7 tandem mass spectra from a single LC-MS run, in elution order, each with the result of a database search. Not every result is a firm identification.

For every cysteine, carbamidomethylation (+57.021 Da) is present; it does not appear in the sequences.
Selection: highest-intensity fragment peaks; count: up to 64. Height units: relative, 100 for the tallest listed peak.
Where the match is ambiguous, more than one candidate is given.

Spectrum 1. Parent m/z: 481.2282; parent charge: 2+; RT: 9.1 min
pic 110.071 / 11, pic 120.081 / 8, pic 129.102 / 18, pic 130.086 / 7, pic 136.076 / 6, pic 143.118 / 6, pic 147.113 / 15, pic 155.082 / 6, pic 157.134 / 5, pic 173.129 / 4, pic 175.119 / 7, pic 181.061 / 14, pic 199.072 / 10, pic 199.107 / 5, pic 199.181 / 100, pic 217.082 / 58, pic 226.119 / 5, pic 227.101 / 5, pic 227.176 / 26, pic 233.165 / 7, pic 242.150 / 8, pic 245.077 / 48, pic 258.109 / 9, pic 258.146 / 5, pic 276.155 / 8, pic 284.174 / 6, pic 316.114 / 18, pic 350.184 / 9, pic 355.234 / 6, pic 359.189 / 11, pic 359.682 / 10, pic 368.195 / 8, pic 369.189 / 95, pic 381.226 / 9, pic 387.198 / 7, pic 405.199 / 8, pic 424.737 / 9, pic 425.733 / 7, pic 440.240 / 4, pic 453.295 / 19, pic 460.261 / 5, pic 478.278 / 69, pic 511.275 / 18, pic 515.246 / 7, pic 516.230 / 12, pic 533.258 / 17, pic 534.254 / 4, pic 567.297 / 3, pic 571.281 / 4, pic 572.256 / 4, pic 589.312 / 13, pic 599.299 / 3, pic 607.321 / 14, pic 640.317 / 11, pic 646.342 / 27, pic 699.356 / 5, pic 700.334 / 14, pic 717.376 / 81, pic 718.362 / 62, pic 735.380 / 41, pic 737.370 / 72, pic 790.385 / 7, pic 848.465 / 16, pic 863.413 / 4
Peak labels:
y6 717.376
a2 217.082
b2 245.077
y5 646.342
y1-H2O 129.102
b3 316.114
y4 533.258
y1 147.113
y4-NH3 516.230
y6++ 359.189
y6-H2O++ 350.184
y3 405.199
y2 276.155
y4-H2O 515.246
y1-NH3 130.086
y2-H2O 258.146
Best hit: DEALQEEK (secure)
Molecular formula: C39H64N10O18; Theoretical neutral mass: 960.4400 Da; Intensity explained: 31%; Cleavages seen: 6 of 7; Residues whose order the peaks leave open: D1-E2
Likely co-fragmented peptide: IIQEPPHK, 2+, precursor 481.28. Ions: b2 227.176, y2 284.174, b3 355.234, y3 381.226, y4 478.278, y5 607.321, y6 735.380, y7 848.465

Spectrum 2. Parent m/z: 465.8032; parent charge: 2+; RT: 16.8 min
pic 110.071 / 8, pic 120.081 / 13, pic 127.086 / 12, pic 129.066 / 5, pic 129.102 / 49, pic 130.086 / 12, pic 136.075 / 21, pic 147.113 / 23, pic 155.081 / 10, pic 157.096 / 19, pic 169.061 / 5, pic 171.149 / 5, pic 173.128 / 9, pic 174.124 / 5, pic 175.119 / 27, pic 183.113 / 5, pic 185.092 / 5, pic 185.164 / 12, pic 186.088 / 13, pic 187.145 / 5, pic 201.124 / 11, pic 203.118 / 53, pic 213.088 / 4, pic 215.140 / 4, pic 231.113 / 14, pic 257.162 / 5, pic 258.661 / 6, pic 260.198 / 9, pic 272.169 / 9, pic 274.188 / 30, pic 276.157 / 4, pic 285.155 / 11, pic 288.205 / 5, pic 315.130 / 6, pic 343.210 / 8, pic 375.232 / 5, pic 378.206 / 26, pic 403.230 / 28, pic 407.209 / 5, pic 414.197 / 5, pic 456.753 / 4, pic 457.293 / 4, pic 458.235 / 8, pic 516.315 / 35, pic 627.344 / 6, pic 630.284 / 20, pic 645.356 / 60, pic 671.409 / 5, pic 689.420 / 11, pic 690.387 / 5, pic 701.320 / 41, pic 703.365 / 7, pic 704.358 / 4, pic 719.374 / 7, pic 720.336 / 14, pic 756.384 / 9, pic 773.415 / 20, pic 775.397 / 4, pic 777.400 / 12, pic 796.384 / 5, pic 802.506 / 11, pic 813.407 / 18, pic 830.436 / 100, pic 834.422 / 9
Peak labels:
y1-H2O 129.102
y1 147.113
y1-NH3 130.086
y7 802.506
y6 689.420
y2 260.198
b6 671.409
p-NH3++ 457.293
Best hit: KLQSTLLK (favoured); alternatively KLKETLAK (outside chance)

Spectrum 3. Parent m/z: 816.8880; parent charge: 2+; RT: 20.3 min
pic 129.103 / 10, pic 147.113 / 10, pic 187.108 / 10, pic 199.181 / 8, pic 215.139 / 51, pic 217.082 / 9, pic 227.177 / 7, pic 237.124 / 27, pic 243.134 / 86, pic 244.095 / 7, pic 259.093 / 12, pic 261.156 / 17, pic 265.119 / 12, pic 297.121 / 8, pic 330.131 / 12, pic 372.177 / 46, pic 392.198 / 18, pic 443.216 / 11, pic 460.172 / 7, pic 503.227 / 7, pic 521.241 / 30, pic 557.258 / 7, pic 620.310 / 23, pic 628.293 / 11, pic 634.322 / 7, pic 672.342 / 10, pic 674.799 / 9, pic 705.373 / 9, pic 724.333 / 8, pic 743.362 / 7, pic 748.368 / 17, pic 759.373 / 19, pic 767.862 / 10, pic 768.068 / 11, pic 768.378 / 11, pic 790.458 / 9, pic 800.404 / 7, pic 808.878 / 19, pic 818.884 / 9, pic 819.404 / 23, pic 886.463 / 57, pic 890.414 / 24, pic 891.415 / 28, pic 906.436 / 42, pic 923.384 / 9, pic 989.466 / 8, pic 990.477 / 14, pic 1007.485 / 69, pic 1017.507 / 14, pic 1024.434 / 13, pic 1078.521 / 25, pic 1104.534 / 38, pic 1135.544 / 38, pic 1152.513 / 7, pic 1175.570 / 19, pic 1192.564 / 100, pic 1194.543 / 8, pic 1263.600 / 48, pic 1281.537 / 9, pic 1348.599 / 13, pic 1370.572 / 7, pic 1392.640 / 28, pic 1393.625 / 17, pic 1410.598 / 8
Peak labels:
y8 890.414
y7 759.373
y6 672.342
b2 187.108
b7 743.362
Best hit: VSVDENVMSTHSTAR (probable)
Molecular formula: C65H109N21O26S; Theoretical neutral mass: 1631.7573 Da; Intensity explained: 5%; Cleavages seen: 4 of 14; Residues whose order the peaks leave open: V1-S2, V3-V7, T10-R15

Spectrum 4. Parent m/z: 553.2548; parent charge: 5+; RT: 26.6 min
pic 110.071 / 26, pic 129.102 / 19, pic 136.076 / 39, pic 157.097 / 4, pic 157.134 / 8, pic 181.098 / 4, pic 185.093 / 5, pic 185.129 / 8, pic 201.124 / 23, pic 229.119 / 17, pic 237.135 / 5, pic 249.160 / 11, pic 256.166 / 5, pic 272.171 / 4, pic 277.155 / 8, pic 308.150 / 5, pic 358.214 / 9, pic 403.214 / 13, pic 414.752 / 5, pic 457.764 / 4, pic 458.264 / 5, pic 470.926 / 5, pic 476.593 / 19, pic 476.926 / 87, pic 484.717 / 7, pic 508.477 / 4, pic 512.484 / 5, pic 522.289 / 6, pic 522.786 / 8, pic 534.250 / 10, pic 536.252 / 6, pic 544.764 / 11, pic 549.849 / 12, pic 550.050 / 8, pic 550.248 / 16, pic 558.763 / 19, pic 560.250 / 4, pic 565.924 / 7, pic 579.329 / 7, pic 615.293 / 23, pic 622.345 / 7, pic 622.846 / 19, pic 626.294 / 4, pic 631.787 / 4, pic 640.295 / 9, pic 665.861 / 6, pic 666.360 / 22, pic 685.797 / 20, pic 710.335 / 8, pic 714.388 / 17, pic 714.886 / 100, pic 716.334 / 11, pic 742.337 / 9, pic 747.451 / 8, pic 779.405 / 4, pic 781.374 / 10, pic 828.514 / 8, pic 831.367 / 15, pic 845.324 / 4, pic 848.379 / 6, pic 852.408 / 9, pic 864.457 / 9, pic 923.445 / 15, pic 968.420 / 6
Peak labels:
Imm-Y 136.076
Imm-H 110.071
y5 615.293
y12++ 685.797
b9++ 558.763
b9-NH3++ 550.248
y7 831.367
y3 403.214
p-NH3^5 549.849
y6 716.334
y9++ 534.250
y13++ 742.337
b10++ 640.295
p-NH3^5 isotope 550.050
b14+++ 565.924
y8++ 484.717
y8 968.420
b14++ 848.379
y5++ 308.150
y2 272.171
b10-NH3++ 631.787
Best hit: KYCPHHVGHYLGMDVHDTPDMPR (probable)
Molecular formula: C120H176N36O34S3; Theoretical neutral mass: 2761.2312 Da; Intensity explained: 33%; Cleavages seen: 10 of 22; Residues whose order the peaks leave open: K1-H9, G12-D14, P19-D20, P22-R23

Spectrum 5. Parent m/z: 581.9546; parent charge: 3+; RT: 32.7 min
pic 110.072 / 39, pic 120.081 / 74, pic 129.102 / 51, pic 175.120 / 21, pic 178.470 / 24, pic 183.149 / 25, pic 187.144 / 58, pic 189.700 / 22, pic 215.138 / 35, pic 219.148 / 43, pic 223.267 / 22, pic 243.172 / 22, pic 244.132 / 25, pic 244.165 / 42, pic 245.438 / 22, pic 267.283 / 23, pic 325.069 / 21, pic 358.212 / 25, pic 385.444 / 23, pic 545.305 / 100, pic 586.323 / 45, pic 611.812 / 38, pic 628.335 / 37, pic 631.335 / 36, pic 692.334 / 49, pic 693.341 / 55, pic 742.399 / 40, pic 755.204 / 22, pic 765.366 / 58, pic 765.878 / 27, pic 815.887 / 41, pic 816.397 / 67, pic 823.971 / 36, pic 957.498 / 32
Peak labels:
Imm-F 120.081
y14++ 765.366
a2 187.144
y1-H2O 129.102
y5 586.323
y2 244.165
y15++ 815.887
y7 742.399
Imm-H 110.072
y12++ 611.812
b2 215.138
y10 957.498
y3 358.212
Best hit: LTFCHQGSAGVLDNPK (secure)
Molecular formula: C75H118N22O24S; Theoretical neutral mass: 1742.8410 Da; Intensity explained: 44%; Cleavages seen: 8 of 15; Residues whose order the peaks leave open: F3-C4, H5-Q6, G7-A9, G10-V11, L12-D13, P15-K16

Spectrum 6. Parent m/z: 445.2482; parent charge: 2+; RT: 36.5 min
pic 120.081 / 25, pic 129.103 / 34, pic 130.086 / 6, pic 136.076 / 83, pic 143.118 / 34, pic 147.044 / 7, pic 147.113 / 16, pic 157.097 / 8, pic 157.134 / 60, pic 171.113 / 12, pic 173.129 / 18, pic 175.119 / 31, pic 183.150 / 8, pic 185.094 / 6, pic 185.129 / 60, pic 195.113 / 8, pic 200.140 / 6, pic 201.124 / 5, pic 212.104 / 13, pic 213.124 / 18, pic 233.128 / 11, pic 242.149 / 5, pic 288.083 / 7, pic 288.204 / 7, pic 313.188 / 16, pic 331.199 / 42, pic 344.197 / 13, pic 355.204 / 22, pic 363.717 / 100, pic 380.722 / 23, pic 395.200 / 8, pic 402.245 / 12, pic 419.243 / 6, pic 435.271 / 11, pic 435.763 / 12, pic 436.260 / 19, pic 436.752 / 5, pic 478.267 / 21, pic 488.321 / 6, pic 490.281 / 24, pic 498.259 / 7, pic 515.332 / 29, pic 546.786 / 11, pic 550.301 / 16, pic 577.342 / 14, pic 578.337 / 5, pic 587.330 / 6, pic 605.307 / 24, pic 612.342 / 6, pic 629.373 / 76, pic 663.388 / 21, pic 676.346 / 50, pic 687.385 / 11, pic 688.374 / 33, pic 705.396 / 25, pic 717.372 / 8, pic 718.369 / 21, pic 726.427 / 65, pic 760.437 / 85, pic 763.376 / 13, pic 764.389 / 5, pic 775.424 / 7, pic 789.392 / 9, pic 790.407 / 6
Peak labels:
y6++ 363.717
Imm-Y 136.076
y5 629.373
y6 726.427
y1 175.119
y4 515.332
y6-NH3++ 355.204
y3 402.245
a2 233.128
y2 288.204
y5-NH3 612.342
Best hit: YPNLNLR (secure)
Molecular formula: C40H64N12O11; Theoretical neutral mass: 888.4818 Da; Intensity explained: 32%; Cleavages seen: 6 of 6; Residues whose order the peaks leave open: none

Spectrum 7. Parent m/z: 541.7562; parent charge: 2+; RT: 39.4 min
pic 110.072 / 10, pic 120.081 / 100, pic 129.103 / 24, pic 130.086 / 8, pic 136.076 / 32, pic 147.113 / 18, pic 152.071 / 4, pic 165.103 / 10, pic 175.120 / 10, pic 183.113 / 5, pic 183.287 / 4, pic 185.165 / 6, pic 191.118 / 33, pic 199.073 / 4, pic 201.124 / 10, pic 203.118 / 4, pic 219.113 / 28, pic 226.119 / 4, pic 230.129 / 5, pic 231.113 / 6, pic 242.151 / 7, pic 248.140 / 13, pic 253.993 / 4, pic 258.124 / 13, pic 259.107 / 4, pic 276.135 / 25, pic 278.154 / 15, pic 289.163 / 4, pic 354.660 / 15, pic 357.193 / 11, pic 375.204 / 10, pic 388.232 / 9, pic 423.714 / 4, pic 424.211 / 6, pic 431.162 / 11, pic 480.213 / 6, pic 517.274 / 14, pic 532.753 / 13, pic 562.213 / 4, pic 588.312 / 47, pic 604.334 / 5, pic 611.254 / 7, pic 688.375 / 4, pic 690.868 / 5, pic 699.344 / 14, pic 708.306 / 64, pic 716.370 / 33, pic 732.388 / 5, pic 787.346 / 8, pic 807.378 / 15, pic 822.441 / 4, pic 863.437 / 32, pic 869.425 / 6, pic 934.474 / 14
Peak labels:
Imm-F 120.081
y6 708.306
b2 276.135
y1-H2O 129.103
y1 147.113
y2 278.154
y6++ 354.660
y7 807.378
b2-H2O 258.124
a2 248.140
p-H2O++ 532.753
b3-H2O 357.193
int. PMSD 431.162
b3 375.204
y1-NH3 130.086
b7-H2O 787.346
y5 611.254
y4 480.213
b2-NH3 259.107
Best hit: QFVPMSDMK (secure)
Molecular formula: C47H75N11O14S2; Theoretical neutral mass: 1081.4936 Da; Intensity explained: 49%; Cleavages seen: 6 of 8; Residues whose order the peaks leave open: Q1-F2, S6-D7
Likely co-fragmented peptide: FAFQAEVNR, 2+, precursor 541.28. Ions: y1 175.120, b2 219.113, y2 289.163, y3 388.232, y4 517.274, y5 588.312, y6 716.370, y7 863.437, y8 934.474

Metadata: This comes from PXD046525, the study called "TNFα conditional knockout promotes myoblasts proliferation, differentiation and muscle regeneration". The sample was sourced from Mus musculus. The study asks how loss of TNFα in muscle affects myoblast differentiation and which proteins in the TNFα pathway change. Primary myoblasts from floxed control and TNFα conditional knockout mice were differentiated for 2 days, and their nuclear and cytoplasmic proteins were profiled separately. Experimental condition: material: primary myoblasts; genotype: floxed control (Tnf flox); time: 2 days differentiation; extract: nuclear protein fraction. Proteolysis was carried out with trypsin. The spectra come from Orbitrap Exploris 480, and fragmentation was by HCD.